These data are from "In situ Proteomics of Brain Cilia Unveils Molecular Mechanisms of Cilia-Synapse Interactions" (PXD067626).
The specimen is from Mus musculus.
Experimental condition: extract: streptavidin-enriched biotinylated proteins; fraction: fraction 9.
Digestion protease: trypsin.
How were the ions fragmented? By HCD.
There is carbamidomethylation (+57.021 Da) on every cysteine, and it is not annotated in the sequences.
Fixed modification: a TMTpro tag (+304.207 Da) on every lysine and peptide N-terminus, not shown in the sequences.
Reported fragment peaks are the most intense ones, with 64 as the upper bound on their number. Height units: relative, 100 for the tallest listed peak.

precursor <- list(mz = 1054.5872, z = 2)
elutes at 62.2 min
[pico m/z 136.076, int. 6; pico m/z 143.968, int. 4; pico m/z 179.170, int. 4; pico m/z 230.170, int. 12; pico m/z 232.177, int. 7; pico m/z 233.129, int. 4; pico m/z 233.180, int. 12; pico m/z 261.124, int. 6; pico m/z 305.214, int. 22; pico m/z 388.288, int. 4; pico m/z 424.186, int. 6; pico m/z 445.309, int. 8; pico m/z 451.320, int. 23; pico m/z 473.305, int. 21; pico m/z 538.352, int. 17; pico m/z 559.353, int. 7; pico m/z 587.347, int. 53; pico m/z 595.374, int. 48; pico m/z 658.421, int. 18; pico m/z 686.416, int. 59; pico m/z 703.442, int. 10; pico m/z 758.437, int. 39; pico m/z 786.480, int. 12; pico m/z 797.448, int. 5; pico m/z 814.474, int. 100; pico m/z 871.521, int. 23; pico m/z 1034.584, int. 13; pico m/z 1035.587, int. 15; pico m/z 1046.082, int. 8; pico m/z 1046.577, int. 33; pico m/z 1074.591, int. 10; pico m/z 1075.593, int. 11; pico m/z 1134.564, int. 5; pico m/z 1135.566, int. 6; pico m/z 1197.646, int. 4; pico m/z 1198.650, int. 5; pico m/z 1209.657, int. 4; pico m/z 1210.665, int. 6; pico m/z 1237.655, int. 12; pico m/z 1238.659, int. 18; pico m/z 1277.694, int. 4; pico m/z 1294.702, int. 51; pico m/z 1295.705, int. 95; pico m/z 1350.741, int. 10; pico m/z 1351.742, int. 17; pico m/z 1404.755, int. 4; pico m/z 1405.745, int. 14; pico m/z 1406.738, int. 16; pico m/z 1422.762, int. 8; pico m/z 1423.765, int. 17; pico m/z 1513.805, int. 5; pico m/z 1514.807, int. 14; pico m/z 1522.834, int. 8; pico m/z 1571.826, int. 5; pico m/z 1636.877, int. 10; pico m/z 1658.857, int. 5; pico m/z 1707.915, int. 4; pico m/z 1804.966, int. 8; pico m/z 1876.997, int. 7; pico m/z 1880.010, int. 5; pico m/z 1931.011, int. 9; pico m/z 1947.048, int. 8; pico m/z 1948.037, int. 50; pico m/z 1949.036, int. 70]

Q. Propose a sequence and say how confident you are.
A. PANVQPYYLYGSK (firm, 99%)

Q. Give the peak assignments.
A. 136.08: imm Y | 233.13: PY-CO internal | 261.12: PY internal | 305.21: cleaved tag | 424.19: PYY internal | 445.31: a2 | 451.32: y1 | 473.31: b2 | 538.35: y2 | 559.35: a3 | 587.35: b3 | 595.37: y3 | 658.42: a4 | 686.42: b4 | 758.44: y4 | 786.48: a5 | 797.45: b5-NH3 | 814.47: b5 | 871.52: y5 | 1034.58: y6 | 1035.59: y6 isotope | 1046.08: prec-NH3²⁺ | 1074.59: b7 | 1075.59: b7 isotope | 1197.65: y7 | 1198.65: y7 isotope | 1209.66: a8 | 1237.66: b8 | 1238.66: b8 isotope | 1294.70: y8 | 1350.74: b9 | 1404.76: y9-H2O | 1405.75: y9-NH3 | 1406.74: y9-NH3 isotope | 1422.76: y9 | 1513.81: b10

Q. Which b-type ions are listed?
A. b2, b3, b4, b5, b7, b8, b9 and b10.